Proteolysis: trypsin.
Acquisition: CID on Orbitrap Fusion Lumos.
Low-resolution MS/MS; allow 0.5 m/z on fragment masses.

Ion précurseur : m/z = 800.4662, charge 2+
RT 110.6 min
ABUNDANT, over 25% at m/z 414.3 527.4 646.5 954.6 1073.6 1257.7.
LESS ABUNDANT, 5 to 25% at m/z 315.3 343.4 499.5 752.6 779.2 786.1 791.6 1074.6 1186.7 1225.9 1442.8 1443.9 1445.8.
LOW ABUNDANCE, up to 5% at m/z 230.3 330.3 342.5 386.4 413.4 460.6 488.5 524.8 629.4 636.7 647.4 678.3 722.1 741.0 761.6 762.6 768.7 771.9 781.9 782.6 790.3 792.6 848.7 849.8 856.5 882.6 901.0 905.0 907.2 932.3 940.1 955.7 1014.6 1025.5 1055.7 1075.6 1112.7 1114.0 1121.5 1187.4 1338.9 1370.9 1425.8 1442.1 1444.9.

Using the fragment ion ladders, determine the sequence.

The neutral mass of the precursor (m/z 800.4662, 2+) is 1598.918 Da.

y series | from C-terminus | start H2O + H+ (19.018):
y ion 488.5: +469.5 = a gap, left open
y ion 646.5: +158.0 = a gap, perhaps A + S, or G + T
y ion 1073.6: +427.1 = a gap, left open
y ion 1186.7: +113.1 = L/I
y ion 1257.7: +71.0 = A
From the last y ion up to MH+: 342.2 = L/I with the terminal +229.16

For the b series, read from the N-terminus and start from a proton (1.007):
b1 343.4: +342.4 = L/I with the terminal +229.16
b2 414.3: +70.9 = A
b3 527.4: +113.1 = L/I
b5 752.6: +225.2 = a gap, perhaps P + Q
b7 954.6: +202.0 = a gap, perhaps A + M, or D + S, or T + T
b8 1025.5: +70.9 = A
b9 1112.7: +87.2 = S
b10 1225.9: +113.2 = L/I
b11 1338.9: +113.0 = L/I
b12 1425.8: +86.9 = S
Delta (MH+ - H2O - last b): 156.1 = R

That gives (tmt)-LAL(225.2 Da)(202.0 Da)ASLLSR; these steps do not settle the rest. Any L could be I.

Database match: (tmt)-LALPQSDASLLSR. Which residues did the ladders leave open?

PQ accounts for the 225.2 gap (calc. 225.111).
SD accounts for the 202.0 gap (calc. 202.059).
Whole peptide: calculated 1598.919 Da, measured 1598.918.

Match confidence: very high
Ions assigned: 488.5 [y4+] | 646.5 [y6+] | 1073.6 [y10+] | 1186.7 [y11+] | 1257.7 [y12+] | 343.4 [b1+] | 414.3 [b2+] | 527.4 [b3+] | 752.6 [b5+] | 954.6 [b7+] | 1025.5 [b8+] | 1112.7 [b9+] | 1225.9 [b10+] | 1338.9 [b11+] | 1425.8 [b12+] | 315.3 [a1+] | 386.4 [a2+] | 499.5 [a3+] | 791.6 [parent-H2O++] | 647.4 [y6+ M+1] | 955.7 [b7+ M+1] | 1074.6 [y10+ M+1]